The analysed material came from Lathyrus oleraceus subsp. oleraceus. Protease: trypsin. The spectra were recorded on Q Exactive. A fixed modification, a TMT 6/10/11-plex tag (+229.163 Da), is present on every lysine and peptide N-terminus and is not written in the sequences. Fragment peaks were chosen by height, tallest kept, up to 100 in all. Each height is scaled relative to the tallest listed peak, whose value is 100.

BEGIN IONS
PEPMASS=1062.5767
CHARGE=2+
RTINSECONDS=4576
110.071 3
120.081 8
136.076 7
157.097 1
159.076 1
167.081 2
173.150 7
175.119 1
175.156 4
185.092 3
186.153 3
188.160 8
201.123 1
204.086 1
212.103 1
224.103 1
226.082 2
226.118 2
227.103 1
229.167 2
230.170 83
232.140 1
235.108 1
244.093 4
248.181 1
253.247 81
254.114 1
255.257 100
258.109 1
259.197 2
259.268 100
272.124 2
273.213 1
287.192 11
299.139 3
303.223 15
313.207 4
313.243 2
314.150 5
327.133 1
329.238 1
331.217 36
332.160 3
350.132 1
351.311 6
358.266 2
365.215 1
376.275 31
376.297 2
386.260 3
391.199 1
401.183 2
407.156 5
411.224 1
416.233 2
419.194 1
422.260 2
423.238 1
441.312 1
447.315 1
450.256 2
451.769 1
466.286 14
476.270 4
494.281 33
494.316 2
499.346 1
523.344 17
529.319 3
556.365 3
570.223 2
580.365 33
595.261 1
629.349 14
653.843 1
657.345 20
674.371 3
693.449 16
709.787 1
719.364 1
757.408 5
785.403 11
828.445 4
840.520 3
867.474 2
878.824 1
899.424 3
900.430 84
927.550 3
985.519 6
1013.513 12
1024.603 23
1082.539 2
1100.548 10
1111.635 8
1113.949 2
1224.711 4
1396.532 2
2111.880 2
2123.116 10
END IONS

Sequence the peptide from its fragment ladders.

Precursor m/z = 1062.5767, charge = 2+, neutral mass = 2123.139 Da.

y ladder, starting at 19.018 for water plus a proton, read from the C-terminus:
y1 376.275: +357.257 = K(+229.16)
y2 523.344: +147.069 = F
y3 580.365: +57.021 = G
y4 693.449: +113.084 = L/I
y5 840.520: +147.071 = F
y6 927.550: +87.030 = S
y7 1024.603: +97.053 = P
y8 1111.635: +87.032 = S
y9 1224.711: +113.076 = L/I
MH+ exceeds the last y ion by 899.44, corresponding to an open gap

Take a proton (1.007) as the start and read the b series from the N-terminus:
b1 331.217: +330.210 = T with the terminal +229.16
b2 494.281: +163.064 = Y
b3 657.345: +163.064 = Y
b4 785.403: +128.058 = Q
b5 900.430: +115.027 = D
b6 1013.513: +113.083 = L/I
b7 1100.548: +87.035 = S

It matches TYYQDISPSFLGFK, which is 2123.134 Da by calculation. Telling L from I takes more than these masses.

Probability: 99%
Peak labels:
m/z 376.28: y1
m/z 523.34: y2
m/z 580.37: y3
m/z 693.45: y4
m/z 840.52: y5
m/z 927.55: y6
m/z 1024.60: y7
m/z 1111.64: y8
m/z 1224.71: y9
m/z 331.22: b1
m/z 494.28: b2
m/z 657.35: b3
m/z 785.40: b4
m/z 900.43: b5
m/z 1013.51: b6
m/z 1100.55: b7
m/z 358.27: y1-H2O
m/z 476.27: b2-H2O
m/z 1082.54: b7-H2O
m/z 303.22: a1
m/z 466.29: a2
m/z 629.35: a3
m/z 757.41: a4
m/z 985.52: a6
m/z 157.10: int(SP-CO)
m/z 167.08: int(SP-H2O)
m/z 185.09: int(SP)
m/z 201.12: int(IS)
m/z 235.11: int(SF)
m/z 244.09: int(QD)
m/z 254.11: int(SPS-H2O)
m/z 272.12: int(SPS)
m/z 299.14: int(YY-CO)
m/z 314.15: int(PSF-H2O)
m/z 327.13: int(YY)
m/z 332.16: int(PSF)
m/z 407.16: int(YQD)
m/z 419.19: int(SPSF)
m/z 570.22: int(YYQD)
m/z 120.08: F immonium
m/z 136.08: Y immonium
m/z 230.17: whole tag